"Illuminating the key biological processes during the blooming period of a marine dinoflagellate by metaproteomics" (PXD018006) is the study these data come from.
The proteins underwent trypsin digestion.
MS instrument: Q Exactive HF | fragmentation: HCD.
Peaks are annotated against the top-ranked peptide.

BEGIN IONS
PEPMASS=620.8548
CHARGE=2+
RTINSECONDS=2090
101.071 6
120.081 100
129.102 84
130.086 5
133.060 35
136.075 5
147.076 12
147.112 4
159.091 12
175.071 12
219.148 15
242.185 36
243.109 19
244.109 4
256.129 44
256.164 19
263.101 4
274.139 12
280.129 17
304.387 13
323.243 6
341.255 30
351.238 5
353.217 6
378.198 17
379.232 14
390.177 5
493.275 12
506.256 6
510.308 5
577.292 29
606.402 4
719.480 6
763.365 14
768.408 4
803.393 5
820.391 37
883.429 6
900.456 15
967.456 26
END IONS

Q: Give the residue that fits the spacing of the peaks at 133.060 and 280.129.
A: The step is 147.069; phenylalanine (F) has residue mass 147.068 and matches it.

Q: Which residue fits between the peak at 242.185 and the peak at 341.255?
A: The residue mass of valine (V) is 99.068, which matches the gap of 99.070.

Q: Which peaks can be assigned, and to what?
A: 133.060: y1, 280.129: y2, 900.456: y8, 242.185: b2, 341.255: b3, 606.402: b6, 719.480: b7, 263.101: y2-17, 390.177: y3-18, 883.429: y8-17, 323.243: b3-18, 351.238: b7-18^2, 379.232: internal PPAI, 493.275: internal PPAIN, 101.071: imm(Q), 120.081: imm(F)

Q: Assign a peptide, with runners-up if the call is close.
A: LKVPPAINQFN
Assignment confidence: 99%

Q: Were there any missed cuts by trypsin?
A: 1, on the C-terminal side of K2.

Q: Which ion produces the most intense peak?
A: Identity of m/z 120.081: imm(F) - the immonium ion of phenylalanine.